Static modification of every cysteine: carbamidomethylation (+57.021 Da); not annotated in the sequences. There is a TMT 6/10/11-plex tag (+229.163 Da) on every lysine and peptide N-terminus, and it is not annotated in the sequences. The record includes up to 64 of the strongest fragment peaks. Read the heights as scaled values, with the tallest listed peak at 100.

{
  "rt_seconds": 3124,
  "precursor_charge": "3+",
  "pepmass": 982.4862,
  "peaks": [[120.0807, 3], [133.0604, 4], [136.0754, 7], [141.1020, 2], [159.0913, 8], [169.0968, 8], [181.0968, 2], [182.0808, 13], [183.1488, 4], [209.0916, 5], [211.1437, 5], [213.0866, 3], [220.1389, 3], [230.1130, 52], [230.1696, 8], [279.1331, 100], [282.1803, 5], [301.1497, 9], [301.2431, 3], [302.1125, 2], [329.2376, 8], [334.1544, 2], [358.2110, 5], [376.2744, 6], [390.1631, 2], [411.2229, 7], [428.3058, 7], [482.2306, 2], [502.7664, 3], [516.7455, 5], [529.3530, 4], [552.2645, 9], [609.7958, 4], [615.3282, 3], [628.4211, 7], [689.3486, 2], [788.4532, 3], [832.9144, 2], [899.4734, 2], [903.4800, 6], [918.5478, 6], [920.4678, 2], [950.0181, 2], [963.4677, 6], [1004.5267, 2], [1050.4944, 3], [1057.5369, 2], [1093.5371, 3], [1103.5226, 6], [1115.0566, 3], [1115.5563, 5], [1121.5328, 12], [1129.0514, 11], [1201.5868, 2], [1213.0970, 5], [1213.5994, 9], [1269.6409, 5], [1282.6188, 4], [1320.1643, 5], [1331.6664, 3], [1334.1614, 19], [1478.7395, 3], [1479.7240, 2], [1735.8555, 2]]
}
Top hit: VVTVCDTYDALTSDRPYAPALEPY - 0.99
Calculated monoisotopic mass: 2944.4367 Da
Precursor mass error: +0.0 ppm
Cleavages seen: 15 of 23
Protein's organism: Oceanidesulfovibrio marinus
Peptide ends: one end was not made by the enzyme
Stretches of unproven order: Y8-D9, A10-R15, P16-Y17, P19-A20
Peaks accounted for: 182.0808 = y1, 279.1331 = y2, 689.3486 = y6, 329.2376 = b1, 428.3058 = b2, 529.3530 = b3, 628.4211 = b4, 788.4532 = b5, 903.4800 = b6, 1004.5267 = b7, 1282.6188 = b9, 963.4677 = b15 2+, 1093.5371 = b17 2+, 1129.0514 = b18 2+, 1213.0970 = b20 2+, 1269.6409 = b21 2+, 1334.1614 = b22 2+, 390.1631 = y3-H2O, 301.2431 = a1, 141.1020 = internal AP-CO, 169.0968 = internal AP, 282.1803 = internal PAL, 411.2229 = internal PALE, 136.0754 = Imm-Y, 230.1696 = intact tag, 1213.5994 = b20 2+ 13C

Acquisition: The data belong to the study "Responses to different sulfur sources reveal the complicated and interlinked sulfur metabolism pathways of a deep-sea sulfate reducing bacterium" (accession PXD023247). The sample was taken from Oceanidesulfovibrio marinus. Sample details: run type: fraction series; strain: CS1; material: cells. Protein cleavage by trypsin. Spectra were acquired by HCD fragmentation; the instrument was Q Exactive Plus.